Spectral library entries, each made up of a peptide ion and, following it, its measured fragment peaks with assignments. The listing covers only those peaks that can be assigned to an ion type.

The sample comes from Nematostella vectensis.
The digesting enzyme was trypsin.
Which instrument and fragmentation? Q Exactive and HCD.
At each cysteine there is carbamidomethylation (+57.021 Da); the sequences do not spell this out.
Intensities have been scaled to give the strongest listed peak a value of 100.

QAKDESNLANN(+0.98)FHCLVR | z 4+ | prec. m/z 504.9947
```
175.119;74.9% y1,
342.683;42.2% y5²⁺,
416.219;40.5% y6²⁺,
426.199;24.0% b4-NH3,
473.731;21.0% y7²⁺,
522.244;26.9% y8-NH3²⁺,
530.754;50.4% y8²⁺,
547.303;90.6% y4,
566.272;100.0% y9²⁺,
622.811;21.3% y10²⁺,
684.363;60.8% y5,
831.428;28.0% y6
```
Probability correct: 95%
Other candidates: QAKDESNLAN(+0.98)NFHCLVR [5%]

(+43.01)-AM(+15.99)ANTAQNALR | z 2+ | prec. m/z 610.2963
```
86.097;33.6% imm L/I,
87.056;8.0% a1,
115.051;17.8% b1,
175.119;38.8% y1,
191.085;9.9% internal M(+15.99)A-CO,
198.087;11.0% b2-CH4SO,
219.080;40.2% internal M(+15.99)A,
262.085;100.0% b2,
269.124;8.4% b3-CH4SO,
288.204;17.2% y2,
333.123;18.2% b3,
359.238;10.4% y3,
378.211;7.6% y7-H2O²⁺,
473.282;19.3% y4,
544.761;9.0% y10-NH3²⁺,
601.342;22.2% y5,
672.378;41.6% y6,
773.429;37.7% y7,
869.457;8.8% y8-H2O,
870.440;18.2% y8-NH3,
887.468;46.5% y8,
941.485;18.6% y9-NH3,
958.506;43.8% y9
```
Probability correct: 85%

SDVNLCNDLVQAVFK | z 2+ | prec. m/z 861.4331
```
120.081;26.6% imm F,
129.103;32.6% y1-H2O,
147.113;34.6% y1,
171.113;21.2% internal AV,
200.140;24.7% internal NL-CO,
203.066;20.0% b2,
214.119;35.9% internal VN,
228.134;18.5% internal NL,
229.118;42.5% internal DL,
294.181;64.3% y2,
302.134;21.7% b3,
393.249;16.3% y3,
416.178;34.4% b4,
464.288;35.7% y4,
512.235;18.2% b5-NH3,
529.261;36.6% b5,
592.345;40.2% y5,
691.417;24.0% y6,
804.501;26.6% y7,
919.523;19.1% y8,
1033.569;46.6% y9,
1193.592;100.0% y10,
1306.674;29.1% y11,
1420.713;15.2% y12
```
Probability correct: 99%